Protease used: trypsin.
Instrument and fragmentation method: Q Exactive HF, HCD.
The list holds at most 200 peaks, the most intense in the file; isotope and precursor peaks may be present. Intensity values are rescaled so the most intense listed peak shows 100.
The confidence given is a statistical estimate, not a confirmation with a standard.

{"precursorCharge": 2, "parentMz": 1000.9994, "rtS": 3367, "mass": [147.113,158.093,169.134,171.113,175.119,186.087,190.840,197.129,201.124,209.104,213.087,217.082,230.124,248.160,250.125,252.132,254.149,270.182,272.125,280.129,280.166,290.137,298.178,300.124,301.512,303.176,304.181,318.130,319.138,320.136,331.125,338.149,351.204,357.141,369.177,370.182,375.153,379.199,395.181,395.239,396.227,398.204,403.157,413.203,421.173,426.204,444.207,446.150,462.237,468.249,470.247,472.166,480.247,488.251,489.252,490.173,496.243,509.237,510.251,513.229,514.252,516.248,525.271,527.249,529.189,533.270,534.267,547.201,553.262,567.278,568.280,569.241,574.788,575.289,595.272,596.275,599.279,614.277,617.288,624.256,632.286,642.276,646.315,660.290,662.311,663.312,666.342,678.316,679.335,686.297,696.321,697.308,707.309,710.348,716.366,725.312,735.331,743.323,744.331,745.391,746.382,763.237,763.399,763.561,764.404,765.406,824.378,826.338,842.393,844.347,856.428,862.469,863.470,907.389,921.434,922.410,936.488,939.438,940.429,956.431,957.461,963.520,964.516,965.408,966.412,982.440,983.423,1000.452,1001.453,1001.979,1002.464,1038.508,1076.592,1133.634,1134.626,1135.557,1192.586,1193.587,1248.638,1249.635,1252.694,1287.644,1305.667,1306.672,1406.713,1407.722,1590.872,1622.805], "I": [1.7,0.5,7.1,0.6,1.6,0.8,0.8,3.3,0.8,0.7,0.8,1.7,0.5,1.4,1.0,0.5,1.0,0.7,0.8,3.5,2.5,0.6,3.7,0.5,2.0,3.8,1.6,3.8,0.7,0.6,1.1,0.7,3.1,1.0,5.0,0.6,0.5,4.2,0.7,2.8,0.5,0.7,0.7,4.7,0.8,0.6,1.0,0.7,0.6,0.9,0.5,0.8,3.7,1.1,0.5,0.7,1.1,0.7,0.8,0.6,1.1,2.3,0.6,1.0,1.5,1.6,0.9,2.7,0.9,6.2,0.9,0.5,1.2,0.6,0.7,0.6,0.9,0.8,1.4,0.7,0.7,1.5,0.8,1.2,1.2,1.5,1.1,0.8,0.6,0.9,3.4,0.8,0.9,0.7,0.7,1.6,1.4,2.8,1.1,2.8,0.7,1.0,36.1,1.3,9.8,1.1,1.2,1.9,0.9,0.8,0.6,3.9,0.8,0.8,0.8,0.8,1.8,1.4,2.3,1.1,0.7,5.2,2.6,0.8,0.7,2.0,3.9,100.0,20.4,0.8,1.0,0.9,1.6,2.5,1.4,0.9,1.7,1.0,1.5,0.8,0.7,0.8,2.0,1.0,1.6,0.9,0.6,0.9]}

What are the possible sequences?
* (-17.03)-QAPVTDTGDGITVPVGDFTK, 0.99

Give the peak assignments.
147.113 (y1 +K) | 248.160 (y2 +T) | 510.251 (y4 +DF) | 567.278 (y5 +G) | 666.342 (y6 +V) | 763.399 (y7 +P) | 862.469 (y8 +V) | 963.520 (y9 +T) | 1076.592 (y10 +I) | 1133.634 (y11 +G) | 1248.638 (y12 +D) | 1305.667 (y13 +G) | 1406.713 (y14 +T) | 1622.805 (y16 +TD) | 280.129 (b3 +(-17.03)-QAP) | 379.199 (b4 +V) | 480.247 (b5 +T) | 595.272 (b6 +D) | 696.321 (b7 +T) | 745.391 (y7-H2O) | 746.382 (y7-NH3) | 1287.644 (y13-H2O) | 936.488 (y19-H2O++) | 462.237 (b5-H2O) | 678.316 (b7-H2O) | 735.331 (b8-H2O) | 907.389 (b10-H2O) | 252.132 (a3) | 351.204 (a4) | 169.134 (int(PV-CO)) | 171.113 (int(GI)) | 197.129 (int(PV)) | 201.124 (int(VT)) | 217.082 (int(TD)) | 254.149 (int(PVG)) | 272.125 (int(VGD)) | 280.166 (int(PVT-H2O)) | 298.178 (int(PVT)) | 318.130 (int(TDT)) | 331.125 (int(TGDG)) | 369.177 (int(PVGD)) | 375.153 (int(TDTG)) | 413.203 (int(PVTD)) | 421.173 (int(GDFT)) | 514.252 (int(PVTDT)) | 516.248 (int(PVGDF)) | 370.182 (int(PVGD) M+1) | 568.280 (y5 M+1) | 764.404 (y7 M+1) | 765.406 (y7 M+2) | 863.470 (y8 M+1) | 964.516 (y9 M+1) | 1249.635 (y12 M+1) | 1306.672 (y13 M+1) | 1407.722 (y14 M+1)

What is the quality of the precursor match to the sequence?
With a calculated m/z of 1000.9942, the error comes to +5.2 ppm.

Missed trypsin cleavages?
No missed cleavages.